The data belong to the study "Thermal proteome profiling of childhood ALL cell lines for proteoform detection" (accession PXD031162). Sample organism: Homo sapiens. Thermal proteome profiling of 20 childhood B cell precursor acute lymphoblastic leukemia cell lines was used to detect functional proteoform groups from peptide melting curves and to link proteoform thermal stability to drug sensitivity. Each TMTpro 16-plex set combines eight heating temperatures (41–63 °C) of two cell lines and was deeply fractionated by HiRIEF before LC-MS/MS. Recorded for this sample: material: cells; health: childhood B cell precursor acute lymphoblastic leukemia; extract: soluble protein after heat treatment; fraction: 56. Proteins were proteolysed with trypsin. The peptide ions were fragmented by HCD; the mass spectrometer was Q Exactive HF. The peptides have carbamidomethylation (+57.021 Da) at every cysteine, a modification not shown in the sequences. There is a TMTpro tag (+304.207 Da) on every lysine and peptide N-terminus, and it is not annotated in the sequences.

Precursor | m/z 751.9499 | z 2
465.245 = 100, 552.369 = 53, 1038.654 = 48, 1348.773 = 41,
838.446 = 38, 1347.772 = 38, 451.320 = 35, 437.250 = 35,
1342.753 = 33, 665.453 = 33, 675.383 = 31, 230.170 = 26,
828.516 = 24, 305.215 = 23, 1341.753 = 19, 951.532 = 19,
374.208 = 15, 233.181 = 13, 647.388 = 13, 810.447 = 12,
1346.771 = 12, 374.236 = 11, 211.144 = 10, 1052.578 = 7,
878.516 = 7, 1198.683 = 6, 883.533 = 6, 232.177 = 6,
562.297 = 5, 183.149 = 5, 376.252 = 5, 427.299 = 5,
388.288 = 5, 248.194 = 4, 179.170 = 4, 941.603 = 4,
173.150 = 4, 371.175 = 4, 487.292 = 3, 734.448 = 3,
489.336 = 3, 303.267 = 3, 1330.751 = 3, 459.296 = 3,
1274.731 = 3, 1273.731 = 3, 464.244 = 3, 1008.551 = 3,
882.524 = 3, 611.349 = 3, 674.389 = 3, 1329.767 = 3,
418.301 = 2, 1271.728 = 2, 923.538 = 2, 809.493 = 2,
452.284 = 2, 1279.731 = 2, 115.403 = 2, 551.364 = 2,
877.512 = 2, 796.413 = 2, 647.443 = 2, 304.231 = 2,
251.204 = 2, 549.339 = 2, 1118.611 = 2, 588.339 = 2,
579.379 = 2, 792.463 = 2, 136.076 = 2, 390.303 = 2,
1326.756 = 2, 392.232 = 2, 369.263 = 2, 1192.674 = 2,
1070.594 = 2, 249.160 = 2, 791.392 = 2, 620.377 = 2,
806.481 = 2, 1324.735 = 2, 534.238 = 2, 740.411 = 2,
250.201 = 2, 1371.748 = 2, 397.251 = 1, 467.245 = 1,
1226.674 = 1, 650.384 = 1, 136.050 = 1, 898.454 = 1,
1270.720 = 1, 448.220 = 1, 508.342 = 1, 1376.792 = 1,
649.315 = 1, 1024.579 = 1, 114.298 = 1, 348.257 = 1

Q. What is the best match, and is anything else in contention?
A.
- CPLYITK (0.99)

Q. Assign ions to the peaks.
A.
- 136.076: immonium Y
- 183.149: internal-PL-CO
- 211.144: internal-PL
- 305.215: tag ion
- 374.208: internal-PLY
- 437.250: a1
- 451.320: y1
- 465.245: b1
- 487.292: internal-PLYI
- 552.369: y2
- 562.297: b2
- 588.339: internal-PLYIT
- 647.388: a3
- 647.443: y3-H2O
- 665.453: y3
- 675.383: b3
- 810.447: a4
- 828.516: y4
- 838.446: b4
- 923.538: a5
- 941.603: y5
- 951.532: b5
- 1024.579: a6
- 1038.654: y6
- 1052.578: b6

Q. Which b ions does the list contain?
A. b1, b2, b3, b4, b5 and b6.